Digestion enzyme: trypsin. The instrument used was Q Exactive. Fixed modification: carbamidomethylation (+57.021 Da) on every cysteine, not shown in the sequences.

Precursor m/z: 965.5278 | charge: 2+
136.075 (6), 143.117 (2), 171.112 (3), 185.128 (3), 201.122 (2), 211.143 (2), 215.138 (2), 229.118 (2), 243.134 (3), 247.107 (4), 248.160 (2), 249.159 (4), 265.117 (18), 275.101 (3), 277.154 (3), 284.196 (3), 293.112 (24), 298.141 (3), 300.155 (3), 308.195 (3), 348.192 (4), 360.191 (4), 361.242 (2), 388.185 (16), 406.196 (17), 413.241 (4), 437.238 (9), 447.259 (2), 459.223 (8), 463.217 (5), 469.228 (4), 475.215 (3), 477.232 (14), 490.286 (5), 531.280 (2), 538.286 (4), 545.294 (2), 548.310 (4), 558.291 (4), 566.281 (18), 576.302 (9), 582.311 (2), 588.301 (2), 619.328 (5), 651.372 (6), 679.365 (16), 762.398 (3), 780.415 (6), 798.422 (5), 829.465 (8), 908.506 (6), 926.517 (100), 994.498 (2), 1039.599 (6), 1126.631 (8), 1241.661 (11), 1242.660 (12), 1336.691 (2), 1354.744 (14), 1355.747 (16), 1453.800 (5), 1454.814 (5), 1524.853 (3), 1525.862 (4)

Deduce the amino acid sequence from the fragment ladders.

The precursor at m/z 965.5278 with charge 2+ has a neutral mass of 1929.041 Da.

The y series is read from the C-terminus and starts from water plus a proton (19.018):
y2 248.160: +229.142 = a gap that may be K + T (this step gives no order)
y3 361.242: +113.082 = L/I
y4 490.286: +129.044 = E
y5 619.328: +129.042 = E
y7 829.465: +210.137 = a gap that may be L/I + P (this step gives no order)
y8 926.517: +97.052 = P
y9 1039.599: +113.082 = L/I
y10 1126.631: +87.032 = S
y11 1241.661: +115.030 = D
y12 1354.744: +113.083 = L/I
y13 1453.800: +99.056 = V
y14 1524.853: +71.053 = A
From: last y ion; to: whole peptide (MH+); difference: 405.20 = a gap, not read here

Reading from the N-terminal end, the b series starts at a proton (1.007):
b2 293.112: +292.105 = a gap that may be E + Y (this step gives no order)
b3 406.196: +113.084 = L/I
b4 477.232: +71.036 = A
b5 576.302: +99.070 = V

Reading, N- to C-terminus: [292.105 Da]LAVLDSLP[210.137 Da]EEL[229.142 Da] (unresolved stretches are given as masses). I and L are not distinguished.

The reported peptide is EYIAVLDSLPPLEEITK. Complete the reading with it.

Gap 292.105 -> EY (292.106)
Gap 210.137 -> PL (210.137)
Gap 229.142 -> TK (229.143)
Total: 1929.035 Da calculated, 1929.041 Da from the precursor.

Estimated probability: 99%
Peak identities:
Imm-Y: 136.08
internal AV-CO: 143.12
internal AV: 171.11
internal IA: 185.13
internal SL: 201.12
internal LP: 211.14
internal IT: 215.14
internal LD: 229.12
internal LE: 243.13
y2: 248.16
internal YI-CO: 249.16
a2: 265.12
b2-H2O: 275.10
internal YI: 277.15
internal IAV: 284.20
b2: 293.11
internal LPP: 308.20
internal YIA: 348.19
y3: 361.24
b3-H2O: 388.19
b3: 406.20
internal PPLE: 437.24
internal YIAV: 447.26
b4-H2O: 459.22
internal PLEE: 469.23
b4: 477.23
y4: 490.29
a5: 548.31
b5-H2O: 558.29
internal PPLEE: 566.28
b5: 576.30
internal PLEEI: 582.31
y5: 619.33
internal PPLEEI: 679.37
y7: 829.47
y8-H2O: 908.51
y8: 926.52
y9: 1039.60
y10: 1126.63
y11: 1241.66
y11 isotope: 1242.66
y12: 1354.74
y12 isotope: 1355.75
y13: 1453.80
y13 isotope: 1454.81
y14: 1524.85
y14 isotope: 1525.86